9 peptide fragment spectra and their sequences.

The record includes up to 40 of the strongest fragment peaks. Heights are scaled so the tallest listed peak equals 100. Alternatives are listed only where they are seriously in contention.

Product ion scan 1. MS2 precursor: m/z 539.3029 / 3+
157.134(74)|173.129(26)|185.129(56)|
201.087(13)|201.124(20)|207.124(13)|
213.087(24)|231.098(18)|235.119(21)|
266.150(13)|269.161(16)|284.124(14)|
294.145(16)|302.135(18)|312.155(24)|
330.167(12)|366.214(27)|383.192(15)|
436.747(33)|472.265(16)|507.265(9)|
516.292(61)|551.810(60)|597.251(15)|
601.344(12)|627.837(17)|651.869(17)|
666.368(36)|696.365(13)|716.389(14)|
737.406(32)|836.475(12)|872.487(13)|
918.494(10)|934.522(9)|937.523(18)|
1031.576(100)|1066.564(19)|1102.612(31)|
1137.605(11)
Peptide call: LAETVAPAVRGANPHL (confidence 99%)
Elemental formula: C71H118N22O21
Matched intensity: 69%
Residues whose order the peaks leave open: L1-A2, A8-N13, H15-L16
Marked peaks:
157.134(74) a2|173.129(26) int. TV-CO|185.129(56) b2|
201.087(13) int. AE|201.124(20) int. TV|207.124(13) int. PH-CO|
213.087(24) int. ET-H2O|231.098(18) int. ET|235.119(21) int. PH|
266.150(13) ?|269.161(16) y2|284.124(14) int. AET-H2O|
294.145(16) ?|302.135(18) int. AET|312.155(24) int. ETV-H2O|
330.167(12) int. ETV|366.214(27) y3|383.192(15) ?|
436.747(33) ?|472.265(16) ?|507.265(9) ?|
516.292(61) y10^2|551.810(60) y11^2|597.251(15) ?|
601.344(12) y12^2|627.837(17) ?|651.869(17) y13^2|
666.368(36) ?|696.365(13) ?|716.389(14) y14^2|
737.406(32) ?|836.475(12) ?|872.487(13) ?|
918.494(10) ?|934.522(9) y9|937.523(18) ?|
1031.576(100) y10|1066.564(19) ?|1102.612(31) y11|
1137.605(11) ?

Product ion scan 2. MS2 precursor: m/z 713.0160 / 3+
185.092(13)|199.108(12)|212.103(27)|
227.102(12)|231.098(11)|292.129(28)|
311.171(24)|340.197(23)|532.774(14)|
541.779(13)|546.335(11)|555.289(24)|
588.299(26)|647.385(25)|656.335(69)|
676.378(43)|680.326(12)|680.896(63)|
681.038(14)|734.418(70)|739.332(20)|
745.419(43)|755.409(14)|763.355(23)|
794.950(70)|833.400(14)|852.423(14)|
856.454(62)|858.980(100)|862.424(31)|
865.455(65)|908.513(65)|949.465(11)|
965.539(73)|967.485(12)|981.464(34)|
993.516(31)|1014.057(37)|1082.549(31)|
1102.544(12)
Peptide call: VPQNQGDLEYQMSTTARAK (confidence 90%)
Elemental formula: C89H145N27O32S
Matched intensity: 21%
Residues whose order the peaks leave open: V1-D7, T15-K19
Marked peaks:
185.092(13) ?|199.108(12) ?|212.103(27) ?|
227.102(12) ?|231.098(11) ?|292.129(28) ?|
311.171(24) ?|340.197(23) ?|532.774(14) ?|
541.779(13) ?|546.335(11) y5|555.289(24) ?|
588.299(26) ?|647.385(25) y6|656.335(69) ?|
676.378(43) ?|680.326(12) ?|680.896(63) ?|
681.038(14) ?|734.418(70) y7|739.332(20) b7|
745.419(43) ?|755.409(14) ?|763.355(23) ?|
794.950(70) ?|833.400(14) ?|852.423(14) b8|
856.454(62) ?|858.980(100) ?|862.424(31) ?|
865.455(65) y8|908.513(65) ?|949.465(11) ?|
965.539(73) ?|967.485(12) ?|981.464(34) b9|
993.516(31) y9|1014.057(37) ?|1082.549(31) ?|
1102.544(12) ?

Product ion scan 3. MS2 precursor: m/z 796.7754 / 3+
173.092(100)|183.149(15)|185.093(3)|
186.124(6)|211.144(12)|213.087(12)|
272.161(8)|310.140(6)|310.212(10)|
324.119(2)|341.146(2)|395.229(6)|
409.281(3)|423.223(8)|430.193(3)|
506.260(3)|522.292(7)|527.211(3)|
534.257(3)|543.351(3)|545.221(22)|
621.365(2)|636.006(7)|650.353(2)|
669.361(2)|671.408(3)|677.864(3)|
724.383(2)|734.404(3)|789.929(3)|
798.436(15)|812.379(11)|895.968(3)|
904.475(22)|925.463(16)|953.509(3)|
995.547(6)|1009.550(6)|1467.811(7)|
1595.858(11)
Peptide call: DEGKDPAVIKSLTIQPDPIVVPG (confidence 99%)
Elemental formula: C107H178N26O35
Matched intensity: 88%
Residues whose order the peaks leave open: D1-K4, P6-V8, K10-T13, P16-D17, P18-I19, P22-G23
Marked peaks:
173.092(100) y2|183.149(15) int. PI-CO|185.093(3) int. DP-CO|
186.124(6) int. GK|211.144(12) int. PI|213.087(12) int. DP|
272.161(8) y3|310.140(6) int. PDP|310.212(10) int. PIV|
324.119(2) ?|341.146(2) int. QPD|395.229(6) ?|
409.281(3) int. PIVV|423.223(8) int. PDPI|430.193(3) b4|
506.260(3) ?|522.292(7) int. PDPIV|527.211(3) b5-H2O|
534.257(3) ?|543.351(3) ?|545.221(22) b5|
621.365(2) int. PDPIVV|636.006(7) ?|650.353(2) ?|
669.361(2) ?|671.408(3) ?|677.864(3) b13^2|
724.383(2) ?|734.404(3) b14^2|789.929(3) b15-NH3^2|
798.436(15) b15^2|812.379(11) b8|895.968(3) b17-NH3^2|
904.475(22) b17^2|925.463(16) b9|953.509(3) ?|
995.547(6) ?|1009.550(6) b19^2|1467.811(7) b14|
1595.858(11) b15

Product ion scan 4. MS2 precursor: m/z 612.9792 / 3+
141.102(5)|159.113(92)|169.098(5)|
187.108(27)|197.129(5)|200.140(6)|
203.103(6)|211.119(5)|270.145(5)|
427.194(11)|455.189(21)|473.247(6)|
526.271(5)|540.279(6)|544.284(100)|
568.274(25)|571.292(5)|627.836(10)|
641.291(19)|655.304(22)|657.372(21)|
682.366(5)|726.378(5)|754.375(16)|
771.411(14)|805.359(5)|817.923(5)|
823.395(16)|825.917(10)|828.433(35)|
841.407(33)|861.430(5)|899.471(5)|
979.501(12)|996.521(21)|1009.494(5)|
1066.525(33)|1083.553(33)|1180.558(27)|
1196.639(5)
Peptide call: SVTTDHISPAGNIARNSP (confidence 99%)
Elemental formula: C76H125N25O28
Matched intensity: 84%
Residues whose order the peaks leave open: S1-V2, T3-H6, R15-N16
Marked peaks:
141.102(5) ?|159.113(92) a2|169.098(5) b2-H2O|
187.108(27) b2|197.129(5) ?|200.140(6) ?|
203.103(6) y2|211.119(5) ?|270.145(5) b3-H2O|
427.194(11) ?|455.189(21) int. TTDH|473.247(6) y4|
526.271(5) y5-H2O|540.279(6) ?|544.284(100) y5|
568.274(25) ?|571.292(5) ?|627.836(10) ?|
641.291(19) b6|655.304(22) ?|657.372(21) y6|
682.366(5) ?|726.378(5) a7|754.375(16) b7|
771.411(14) y7|805.359(5) ?|817.923(5) b16^2|
823.395(16) b8-H2O|825.917(10) y16^2|828.433(35) y8|
841.407(33) b8|861.430(5) b17^2|899.471(5) y9|
979.501(12) y10-NH3|996.521(21) y10|1009.494(5) b10|
1066.525(33) b11|1083.553(33) y11|1180.558(27) b12|
1196.639(5) y12

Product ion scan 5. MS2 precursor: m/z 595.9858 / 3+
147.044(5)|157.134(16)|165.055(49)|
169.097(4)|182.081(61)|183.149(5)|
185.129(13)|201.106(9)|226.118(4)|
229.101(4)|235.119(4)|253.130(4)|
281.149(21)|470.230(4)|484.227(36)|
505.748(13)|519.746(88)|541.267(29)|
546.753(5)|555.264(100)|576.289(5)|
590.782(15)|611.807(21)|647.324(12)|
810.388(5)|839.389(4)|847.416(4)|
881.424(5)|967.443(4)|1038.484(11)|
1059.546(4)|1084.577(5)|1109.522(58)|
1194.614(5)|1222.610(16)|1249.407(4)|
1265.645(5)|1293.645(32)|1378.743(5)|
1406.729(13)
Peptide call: LAPMYYRGAQAAIVVY (confidence 90%)
Elemental formula: C84H128N20O21S
Matched intensity: 32%
Residues whose order the peaks leave open: L1-A2, P3-Y5, Y6-A11
Marked peaks:
147.044(5) ?|157.134(16) a2|165.055(49) ?|
169.097(4) ?|182.081(61) y1|183.149(5) ?|
185.129(13) b2|201.106(9) ?|226.118(4) ?|
229.101(4) ?|235.119(4) ?|253.130(4) ?|
281.149(21) y2|470.230(4) ?|484.227(36) ?|
505.748(13) ?|519.746(88) ?|541.267(29) ?|
546.753(5) ?|555.264(100) ?|576.289(5) b5|
590.782(15) ?|611.807(21) b11^2|647.324(12) b12^2|
810.388(5) ?|839.389(4) ?|847.416(4) ?|
881.424(5) ?|967.443(4) ?|1038.484(11) ?|
1059.546(4) ?|1084.577(5) ?|1109.522(58) ?|
1194.614(5) a11|1222.610(16) b11|1249.407(4) ?|
1265.645(5) a12|1293.645(32) b12|1378.743(5) a13|
1406.729(13) b13

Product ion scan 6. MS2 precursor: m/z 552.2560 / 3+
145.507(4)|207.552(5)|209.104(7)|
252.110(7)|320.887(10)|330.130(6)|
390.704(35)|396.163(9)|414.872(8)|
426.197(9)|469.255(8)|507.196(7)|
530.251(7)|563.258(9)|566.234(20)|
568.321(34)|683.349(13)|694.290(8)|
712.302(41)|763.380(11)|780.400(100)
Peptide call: GNHSSTQYPDVNHAK (confidence 90%)
Elemental formula: C69H103N23O25
Matched intensity: 87%
Residues whose order the peaks leave open: G1-S4, S5-Q7, N12-K15
Marked peaks:
145.507(4) ?|207.552(5) ?|209.104(7) int. HA|
252.110(7) int. NH|320.887(10) ?|330.130(6) ?|
390.704(35) y7^2|396.163(9) b4|414.872(8) ?|
426.197(9) int. PDVN|469.255(8) y4|507.196(7) ?|
530.251(7) ?|563.258(9) int. PDVNH|566.234(20) b6-H2O|
568.321(34) y5|683.349(13) y6|694.290(8) b7-H2O|
712.302(41) b7|763.380(11) y7-NH3|780.400(100) y7

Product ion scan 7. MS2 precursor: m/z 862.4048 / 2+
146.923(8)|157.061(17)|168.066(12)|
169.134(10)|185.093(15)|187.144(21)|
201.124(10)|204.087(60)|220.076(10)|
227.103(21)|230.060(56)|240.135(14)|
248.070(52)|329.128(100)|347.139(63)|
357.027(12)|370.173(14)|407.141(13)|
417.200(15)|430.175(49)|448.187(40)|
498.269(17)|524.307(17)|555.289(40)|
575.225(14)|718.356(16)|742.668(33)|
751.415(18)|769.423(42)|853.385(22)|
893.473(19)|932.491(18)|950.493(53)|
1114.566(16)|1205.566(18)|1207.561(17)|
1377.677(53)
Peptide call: C[+57.0215]SVTYYGPSGQKTIY (confidence 90%)
Elemental formula: C77H114N18O25S
Matched intensity: 57%
Residues whose order the peaks leave open: C1-S2, P8-Q11, K12-Y15
Marked peaks:
146.923(8) ?|157.061(17) ?|168.066(12) ?|
169.134(10) ?|185.093(15) int. PS|187.144(21) ?|
201.124(10) int. VT|204.087(60) ?|220.076(10) a2|
227.103(21) ?|230.060(56) b2-H2O|240.135(14) ?|
248.070(52) b2|329.128(100) b3-H2O|347.139(63) b3|
357.027(12) ?|370.173(14) int. PSGQ|407.141(13) ?|
417.200(15) ?|430.175(49) b4-H2O|448.187(40) b4|
498.269(17) int. PSGQK|524.307(17) y4|555.289(40) ?|
575.225(14) ?|718.356(16) ?|742.668(33) ?|
751.415(18) ?|769.423(42) ?|853.385(22) ?|
893.473(19) y8|932.491(18) y9-H2O|950.493(53) y9|
1114.566(16) ?|1205.566(18) ?|1207.561(17) ?|
1377.677(53) y12

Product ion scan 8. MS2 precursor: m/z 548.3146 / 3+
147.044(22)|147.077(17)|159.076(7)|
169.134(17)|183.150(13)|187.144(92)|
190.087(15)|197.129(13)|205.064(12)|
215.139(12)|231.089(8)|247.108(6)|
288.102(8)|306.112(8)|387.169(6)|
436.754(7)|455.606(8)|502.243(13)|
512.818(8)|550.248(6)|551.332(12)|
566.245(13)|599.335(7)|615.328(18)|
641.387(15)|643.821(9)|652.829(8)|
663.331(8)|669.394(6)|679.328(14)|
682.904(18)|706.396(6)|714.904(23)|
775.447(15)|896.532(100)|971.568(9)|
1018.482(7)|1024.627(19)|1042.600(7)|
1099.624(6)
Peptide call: TIM[+15.9949]GTVKPNANRIVL (confidence 90%)
Elemental formula: C71H127N21O21S
Matched intensity: 55%
Residues whose order the peaks leave open: T1-I2, G4-V6, P8-L15
Marked peaks:
147.044(22) ?|147.077(17) ?|159.076(7) int. GT|
169.134(17) ?|183.150(13) ?|187.144(92) a2|
190.087(15) ?|197.129(13) b2-H2O|205.064(12) int. M[+15.9949]G|
215.139(12) b2|231.089(8) ?|247.108(6) ?|
288.102(8) int. M[+15.9949]GT-H2O|306.112(8) int. M[+15.9949]GT|387.169(6) ?|
436.754(7) ?|455.606(8) ?|502.243(13) ?|
512.818(8) y9^2|550.248(6) ?|551.332(12) ?|
566.245(13) ?|599.335(7) ?|615.328(18) ?|
641.387(15) y12^2|643.821(9) ?|652.829(8) ?|
663.331(8) ?|669.394(6) ?|679.328(14) ?|
682.904(18) y13-CH4SO^2|706.396(6) y13-NH3^2|714.904(23) y13^2|
775.447(15) ?|896.532(100) y8|971.568(9) ?|
1018.482(7) ?|1024.627(19) y9|1042.600(7) ?|
1099.624(6) ?

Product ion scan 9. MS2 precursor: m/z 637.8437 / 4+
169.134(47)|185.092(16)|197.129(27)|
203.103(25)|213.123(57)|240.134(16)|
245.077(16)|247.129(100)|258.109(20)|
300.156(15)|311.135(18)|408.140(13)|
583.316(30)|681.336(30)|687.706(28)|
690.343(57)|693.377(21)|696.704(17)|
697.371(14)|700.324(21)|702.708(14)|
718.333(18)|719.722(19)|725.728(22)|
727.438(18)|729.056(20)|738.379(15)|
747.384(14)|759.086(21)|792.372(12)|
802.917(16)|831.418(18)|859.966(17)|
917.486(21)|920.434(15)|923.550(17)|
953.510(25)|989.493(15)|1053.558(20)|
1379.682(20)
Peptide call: EAQKSSSIASFKDPKISTSLPVLD (confidence 90%)
Elemental formula: C112H186N28O39
Matched intensity: 39%
Residues whose order the peaks leave open: E1-S7, A9-S10, F11-D13, P14-K15, I16-T18, S19-L20, P21-V22, L23-D24
Marked peaks:
169.134(47) ?|185.092(16) ?|197.129(27) ?|
203.103(25) ?|213.123(57) ?|240.134(16) ?|
245.077(16) ?|247.129(100) y2|258.109(20) ?|
300.156(15) ?|311.135(18) b3-H2O|408.140(13) ?|
583.316(30) ?|681.336(30) b13-H2O^2|687.706(28) ?|
690.343(57) b13^2|693.377(21) ?|696.704(17) ?|
697.371(14) ?|700.324(21) b7-H2O|702.708(14) b20^3|
718.333(18) b7|719.722(19) ?|725.728(22) ?|
727.438(18) ?|729.056(20) ?|738.379(15) ?|
747.384(14) ?|759.086(21) ?|792.372(12) ?|
802.917(16) b15^2|831.418(18) b8|859.966(17) ?|
917.486(21) ?|920.434(15) ?|923.550(17) ?|
953.510(25) b18^2|989.493(15) b10|1053.558(20) b20^2|
1379.682(20) b13

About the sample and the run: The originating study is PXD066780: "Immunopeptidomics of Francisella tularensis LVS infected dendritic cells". The study identifies MHC class II peptides from Francisella tularensis presented by mouse bone marrow-derived dendritic cells infected with the LVS strain or its dsbA deletion mutant, with lipopolysaccharide-stimulated uninfected cells as controls. It also compares the proteomes of in vitro cultured LVS and LVS dsbA mutant bacteria by label-free quantitation. The analysis was done without digesting the sample with a protease. Measured on Q Exactive.